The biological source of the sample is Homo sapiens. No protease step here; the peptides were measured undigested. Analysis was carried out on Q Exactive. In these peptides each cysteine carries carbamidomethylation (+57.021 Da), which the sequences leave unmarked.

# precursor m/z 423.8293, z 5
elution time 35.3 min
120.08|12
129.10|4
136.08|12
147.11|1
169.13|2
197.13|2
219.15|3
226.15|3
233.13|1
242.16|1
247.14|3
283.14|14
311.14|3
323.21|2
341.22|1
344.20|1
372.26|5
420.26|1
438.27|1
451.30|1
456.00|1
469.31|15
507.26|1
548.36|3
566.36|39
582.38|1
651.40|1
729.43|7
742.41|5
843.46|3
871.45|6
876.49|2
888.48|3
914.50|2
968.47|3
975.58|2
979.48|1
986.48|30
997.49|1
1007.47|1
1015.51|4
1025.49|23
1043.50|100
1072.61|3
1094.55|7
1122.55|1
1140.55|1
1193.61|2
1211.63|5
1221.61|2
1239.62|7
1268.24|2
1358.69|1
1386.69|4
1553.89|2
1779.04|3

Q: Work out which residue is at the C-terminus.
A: Lysine (K)

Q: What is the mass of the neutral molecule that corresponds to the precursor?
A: 2114.110 Da, from (m/z − 1.00728) × 5.

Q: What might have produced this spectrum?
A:
1. RGLRVCEDGPVFYPPPKK | 0.99

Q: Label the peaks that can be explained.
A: b9 = 1043.50 | y5 = 566.36 | b8 = 986.48 | b9-H2O = 1025.49 | y4 = 469.31 | internal-FY-CO = 283.14 | immonium Y = 136.08 | immonium F = 120.08 | b11 = 1239.62 | y6 = 729.43 | b7 = 871.45 | b6 = 742.41 | y3 = 372.26 | a11 = 1211.63 | a9 = 1015.51 | b12 = 1386.69 | y1-H2O = 129.10 | internal-FY = 311.14 | internal-VF-CO = 219.15 | internal-VF = 247.14 | y9 = 1072.61 | a7 = 843.46 | internal-PK = 226.15 | b8-H2O = 968.47 | b11-H2O = 1221.61 | y7 = 876.49 | internal-PV-CO = 169.13 | internal-PPK = 323.21 | internal-PV = 197.13 | internal-PPPK = 420.26 | b10 = 1140.55 | internal-PVF = 344.20 | b5 = 582.38 | y4-H2O = 451.30 | b10-H2O = 1122.55 | y1 = 147.11 | b4 2+ = 242.16 | a12 = 1358.69 | internal-PVFY = 507.26

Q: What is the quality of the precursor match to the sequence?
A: Calc. m/z 423.8292, error +0.3 ppm.